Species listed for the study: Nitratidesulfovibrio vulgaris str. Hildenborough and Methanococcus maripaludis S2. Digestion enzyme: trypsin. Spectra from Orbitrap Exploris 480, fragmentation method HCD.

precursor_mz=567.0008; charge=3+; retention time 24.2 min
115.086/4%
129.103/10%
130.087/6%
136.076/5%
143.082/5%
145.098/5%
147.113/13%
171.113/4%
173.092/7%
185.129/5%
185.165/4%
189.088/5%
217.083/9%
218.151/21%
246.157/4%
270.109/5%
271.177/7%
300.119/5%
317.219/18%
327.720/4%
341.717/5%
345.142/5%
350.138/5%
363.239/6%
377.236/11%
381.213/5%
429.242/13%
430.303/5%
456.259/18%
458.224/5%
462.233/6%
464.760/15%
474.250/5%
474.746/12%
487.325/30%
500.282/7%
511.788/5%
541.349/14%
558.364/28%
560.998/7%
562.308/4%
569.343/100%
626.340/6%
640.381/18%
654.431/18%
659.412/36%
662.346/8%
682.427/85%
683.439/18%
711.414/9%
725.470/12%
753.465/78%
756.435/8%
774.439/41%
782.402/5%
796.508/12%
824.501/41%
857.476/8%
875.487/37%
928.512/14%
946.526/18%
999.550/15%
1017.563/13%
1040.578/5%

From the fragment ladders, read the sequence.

The neutral mass is 1697.981 Da for the 3+ precursor at m/z 567.0008.

Starting from water plus a proton (19.018), the y series reads from the C-terminus:
y1 147.113: +128.095 = K
y2 218.151: +71.038 = A
y3 317.219: +99.068 = V
y4 430.303: +113.084 = L/I
y5 487.325: +57.022 = G
y6 558.364: +71.039 = A
y7 659.412: +101.048 = T
y8 774.439: +115.027 = D
y9 875.487: +101.048 = T
y10 946.526: +71.039 = A
y11 1017.563: +71.037 = A
Delta mass, final y ion to intact peptide (MH+): 681.42 = a gap (residues unknown)

Stepping through the b ions from the N-terminus, beginning from a proton (1.007):
b ion 456.259: +455.252 = a gap (residues unknown)
b ion 569.343: +113.084 = L/I
b ion 682.427: +113.084 = L/I
b ion 753.465: +71.038 = A
b ion 824.501: +71.036 = A
b ion 1040.578: +216.077 = perhaps C + L/I, or D + T, or E + S (order unknown)

From these steps alone: <gap 455.252>LLAATDTAGLVAK. L is written for L/I.

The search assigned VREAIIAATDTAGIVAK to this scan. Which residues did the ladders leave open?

- VREA: calculated 455.249, observed 455.252
The whole peptide comes to 1697.968 Da, against 1697.981 measured.

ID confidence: firm, 99%
Fragment matches: {"y1": 147.113, "y2": 218.151, "y3": 317.219, "y4": 430.303, "y5": 487.325, "y6": 558.364, "y7": 659.412, "y8": 774.439, "y9": 875.487, "y10": 946.526, "y11": 1017.563, "b4": 456.259, "b5": 569.343, "b6": 682.427, "b6^2+": 341.717, "b7": 753.465, "b7^2+": 377.236, "b8": 824.501, "b10": 1040.578, "y1-H2O": 129.103, "y1-NH3": 130.087, "y8-H2O": 756.435, "y9-H2O": 857.476, "y9-H2O^2+": 429.242, "y10-H2O": 928.512, "y10-H2O^2+": 464.760, "y11-H2O": 999.550, "y11-H2O^2+": 500.282, "b10-H2O^2+": 511.788, "b11-H2O^2+": 562.308, "b13-H2O^2+": 626.340, "a5": 541.349, "a6": 654.431, "a7": 725.470, "a8": 796.508, "p-H2O^3+": 560.998, "int(AA-CO)": 115.086, "int(AA)": 143.082, "int(AT-CO)": 145.098, "int(GI)": 171.113, "int(AT)": 173.092, "int(AI)": 185.129, "int(TD-CO)": 189.088, "int(TD)": 217.083, "int(DTAG)": 345.142}